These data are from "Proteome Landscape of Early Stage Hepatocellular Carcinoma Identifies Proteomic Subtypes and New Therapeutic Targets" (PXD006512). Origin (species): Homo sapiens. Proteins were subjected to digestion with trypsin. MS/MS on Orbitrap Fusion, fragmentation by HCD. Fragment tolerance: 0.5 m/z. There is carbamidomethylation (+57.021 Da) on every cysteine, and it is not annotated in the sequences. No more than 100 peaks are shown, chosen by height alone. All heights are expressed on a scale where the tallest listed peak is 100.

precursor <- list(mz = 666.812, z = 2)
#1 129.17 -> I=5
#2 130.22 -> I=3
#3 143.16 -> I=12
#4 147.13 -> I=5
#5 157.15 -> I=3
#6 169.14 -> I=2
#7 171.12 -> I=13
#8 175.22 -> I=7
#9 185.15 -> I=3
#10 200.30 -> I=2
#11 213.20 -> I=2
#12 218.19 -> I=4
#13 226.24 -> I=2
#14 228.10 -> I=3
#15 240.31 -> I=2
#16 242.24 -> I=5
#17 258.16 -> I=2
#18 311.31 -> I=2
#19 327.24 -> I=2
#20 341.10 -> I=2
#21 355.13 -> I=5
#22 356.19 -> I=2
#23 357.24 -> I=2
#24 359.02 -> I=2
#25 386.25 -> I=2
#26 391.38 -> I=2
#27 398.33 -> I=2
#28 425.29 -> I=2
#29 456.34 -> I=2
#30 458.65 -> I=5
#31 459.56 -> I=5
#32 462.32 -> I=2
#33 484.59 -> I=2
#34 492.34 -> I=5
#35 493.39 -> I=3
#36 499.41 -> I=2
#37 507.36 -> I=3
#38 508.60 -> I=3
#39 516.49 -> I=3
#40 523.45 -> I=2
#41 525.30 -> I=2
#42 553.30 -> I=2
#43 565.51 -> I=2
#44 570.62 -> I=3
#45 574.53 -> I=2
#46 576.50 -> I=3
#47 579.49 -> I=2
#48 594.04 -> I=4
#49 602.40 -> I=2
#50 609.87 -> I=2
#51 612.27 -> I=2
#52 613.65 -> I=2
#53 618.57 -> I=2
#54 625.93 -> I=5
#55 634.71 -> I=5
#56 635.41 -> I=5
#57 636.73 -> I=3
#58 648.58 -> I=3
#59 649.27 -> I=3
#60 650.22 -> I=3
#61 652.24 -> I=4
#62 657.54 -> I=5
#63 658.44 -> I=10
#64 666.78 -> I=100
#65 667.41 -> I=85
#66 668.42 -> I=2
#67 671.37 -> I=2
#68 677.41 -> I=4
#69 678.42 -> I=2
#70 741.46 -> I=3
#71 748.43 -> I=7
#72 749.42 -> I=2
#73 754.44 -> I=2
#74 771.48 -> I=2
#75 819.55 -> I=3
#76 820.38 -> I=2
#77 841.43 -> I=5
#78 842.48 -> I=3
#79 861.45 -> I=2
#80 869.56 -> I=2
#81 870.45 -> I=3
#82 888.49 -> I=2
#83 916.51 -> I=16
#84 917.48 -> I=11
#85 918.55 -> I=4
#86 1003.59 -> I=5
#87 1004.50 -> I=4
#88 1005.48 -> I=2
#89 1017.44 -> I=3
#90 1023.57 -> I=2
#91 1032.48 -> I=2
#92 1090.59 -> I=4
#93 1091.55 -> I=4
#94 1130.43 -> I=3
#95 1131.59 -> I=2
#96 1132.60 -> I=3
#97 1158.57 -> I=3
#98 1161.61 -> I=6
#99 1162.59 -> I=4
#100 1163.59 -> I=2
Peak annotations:
- 175.22: y1
- 185.15: b2
- 327.24: a4
- 355.13: b4
- 356.19: b4 isotope
- 391.38: y3
- 492.34: b5
- 657.54: precursor-H2O 2+
- 754.44: y6
- 841.43: y7
- 842.48: y7 isotope
- 1158.57: b11
Peptide call: ALVADSHPESER plus a sodium ion in place of a proton (+21.982 Da), site not determined
Confidence: 90%
Neutral mass: 1331.609 Da